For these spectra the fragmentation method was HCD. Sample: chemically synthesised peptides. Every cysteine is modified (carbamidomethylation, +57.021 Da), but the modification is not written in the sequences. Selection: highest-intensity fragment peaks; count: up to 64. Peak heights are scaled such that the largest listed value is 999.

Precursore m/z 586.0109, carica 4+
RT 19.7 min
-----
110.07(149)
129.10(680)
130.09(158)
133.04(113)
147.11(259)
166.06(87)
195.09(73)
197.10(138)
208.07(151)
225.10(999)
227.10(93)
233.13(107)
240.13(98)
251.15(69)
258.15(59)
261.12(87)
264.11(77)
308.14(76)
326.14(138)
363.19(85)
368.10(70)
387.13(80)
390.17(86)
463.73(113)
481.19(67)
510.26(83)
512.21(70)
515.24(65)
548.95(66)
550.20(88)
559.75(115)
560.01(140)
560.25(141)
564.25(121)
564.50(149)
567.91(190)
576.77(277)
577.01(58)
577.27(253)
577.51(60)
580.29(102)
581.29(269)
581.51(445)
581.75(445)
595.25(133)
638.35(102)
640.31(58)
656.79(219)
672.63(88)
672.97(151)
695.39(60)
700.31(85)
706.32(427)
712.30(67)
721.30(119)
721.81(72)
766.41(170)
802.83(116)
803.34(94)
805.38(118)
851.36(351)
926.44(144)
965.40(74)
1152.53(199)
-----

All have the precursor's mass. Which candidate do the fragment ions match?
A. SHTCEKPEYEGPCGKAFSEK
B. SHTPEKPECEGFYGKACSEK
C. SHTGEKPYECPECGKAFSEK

Candidate C, SHTGEKPYECPECGKAFSEK.

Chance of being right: 99%
Fragment ions:
110.07,imm. H
129.10,y1-18
130.09,y1-17
133.04,imm. C(cam)
147.11,y1
197.10,a2
225.10,b2
227.10,int PE
233.13,int PY-28
258.15,y2-18
261.12,int PY
308.14,b3-18
326.14,b3
363.19,y3
387.13,int ECP
390.17,int PYE
463.73,y8^2
510.26,y4
512.21,b5
515.24,b9^2
550.20,int PYEC
564.25,y19^4
564.50,y19^4+i
567.91,y14^3
576.77,y10^2
581.29,y5
581.51,parent-18^4
581.75,parent-17^4
595.25,b10^2
640.31,b6
656.79,y11^2
672.63,y17^3
672.97,y17^3+i
706.32,y18^3
712.30,y12-18^2
721.30,y12^2
766.41,y7
802.83,y13^2
851.36,y14^2
926.44,y8
1152.53,y10